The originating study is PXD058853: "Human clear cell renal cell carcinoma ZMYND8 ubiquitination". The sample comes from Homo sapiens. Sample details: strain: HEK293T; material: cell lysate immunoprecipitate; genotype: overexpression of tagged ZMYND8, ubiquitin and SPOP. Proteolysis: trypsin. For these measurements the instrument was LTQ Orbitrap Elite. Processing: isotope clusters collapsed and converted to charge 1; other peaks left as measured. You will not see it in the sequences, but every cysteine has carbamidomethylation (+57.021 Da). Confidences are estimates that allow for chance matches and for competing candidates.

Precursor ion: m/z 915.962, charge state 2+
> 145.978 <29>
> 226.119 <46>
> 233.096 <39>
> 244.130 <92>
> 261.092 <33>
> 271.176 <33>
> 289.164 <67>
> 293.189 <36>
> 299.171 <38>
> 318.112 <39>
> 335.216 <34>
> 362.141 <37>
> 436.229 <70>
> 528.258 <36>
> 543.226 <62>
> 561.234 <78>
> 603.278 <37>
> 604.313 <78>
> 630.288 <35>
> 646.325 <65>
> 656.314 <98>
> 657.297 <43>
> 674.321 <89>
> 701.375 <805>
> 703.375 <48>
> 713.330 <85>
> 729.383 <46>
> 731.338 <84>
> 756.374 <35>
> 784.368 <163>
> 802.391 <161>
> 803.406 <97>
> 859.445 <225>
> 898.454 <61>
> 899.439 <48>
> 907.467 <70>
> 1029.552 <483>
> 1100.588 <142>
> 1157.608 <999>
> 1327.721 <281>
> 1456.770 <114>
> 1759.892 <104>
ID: AATMEGIGAIGGTPPAFNR
Match confidence: almost certain
Modifications: none; Formula: C79H127N23O25S; Calculated mass: 1829.9094 Da; Explained intensity: 89%; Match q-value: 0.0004; Protein: Non-POU domain-containing octamer-binding protein (NONO, Q15233); Protein positions: 438-456; Taxon: Homo sapiens; Measured neutral mass: 1829.909 Da
Peaks accounted for: b3-H2O at 226.119; int(TM) at 233.096; b3 at 244.130; int(ME) at 261.092; y2 at 289.164; int(GIGA) at 299.171; int(MEG) at 318.112; int(TME) at 362.141; y3 at 436.229; b6-H2O at 543.226; b6 at 561.234; y5 at 604.313; a7 at 646.325; b7-H2O at 656.314; b7 at 674.321; y6 at 701.375; b8-H2O at 713.330; b8 at 731.338; b9-H2O at 784.368; b9 at 802.391; y8 at 859.445; y9-H2O at 898.454; y9-NH3 at 899.439; y10 at 1029.552; y11 at 1100.588; y12 at 1157.608; y14 at 1327.721; y15 at 1456.770; y18 at 1759.892